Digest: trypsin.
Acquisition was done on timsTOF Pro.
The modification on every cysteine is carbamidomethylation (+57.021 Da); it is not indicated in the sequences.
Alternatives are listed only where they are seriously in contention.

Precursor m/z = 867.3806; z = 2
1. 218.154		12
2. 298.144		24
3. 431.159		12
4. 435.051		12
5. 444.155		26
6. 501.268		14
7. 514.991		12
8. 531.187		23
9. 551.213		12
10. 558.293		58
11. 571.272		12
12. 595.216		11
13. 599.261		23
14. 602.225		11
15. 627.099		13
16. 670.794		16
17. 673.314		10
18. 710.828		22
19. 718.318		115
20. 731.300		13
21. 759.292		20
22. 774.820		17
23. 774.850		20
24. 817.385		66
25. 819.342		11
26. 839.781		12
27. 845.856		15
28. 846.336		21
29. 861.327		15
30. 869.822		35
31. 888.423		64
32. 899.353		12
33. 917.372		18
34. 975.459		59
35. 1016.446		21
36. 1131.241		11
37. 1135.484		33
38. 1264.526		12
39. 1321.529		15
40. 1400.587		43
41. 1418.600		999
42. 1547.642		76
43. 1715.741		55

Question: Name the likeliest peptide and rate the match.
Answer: VSEPGECSAVCGPGEAK [99%]

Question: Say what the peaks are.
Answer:
- y2, 218.154
- y5, 501.268
- y6, 558.293
- y7, 718.318
- y8, 817.385
- y9, 888.423
- y10, 975.459
- y11, 1135.484
- y12, 1264.526
- y13, 1321.529
- y14, 1418.600
- y15, 1547.642
- b6, 599.261
- b7, 759.292
- b8, 846.336
- b9, 917.372
- b10, 1016.446
- y14-H2O, 1400.587
- b3-H2O, 298.144
- b9-H2O, 899.353
- a6, 571.272
- a7, 731.300
- internal PGEC, 444.155
- internal PGECS, 531.187
- internal PGECSA, 602.225

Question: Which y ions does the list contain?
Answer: y2, y5, y6, y7, y8, y9, y10, y11, y12, y13, y14 and y15.

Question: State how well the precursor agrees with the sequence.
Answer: Calc. m/z 867.3771, error +4.0 ppm.

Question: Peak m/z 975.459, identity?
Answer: At m/z 975.459 the ion is y10, which denotes the last 10 residues (SAVCGPGEAK), charge 1+.

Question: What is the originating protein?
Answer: ADAM metallopeptidase with thrombospondin type 1 motif, 13 (adamts13, A0A8D0CML3, Sander lucioperca), residues 793 to 809.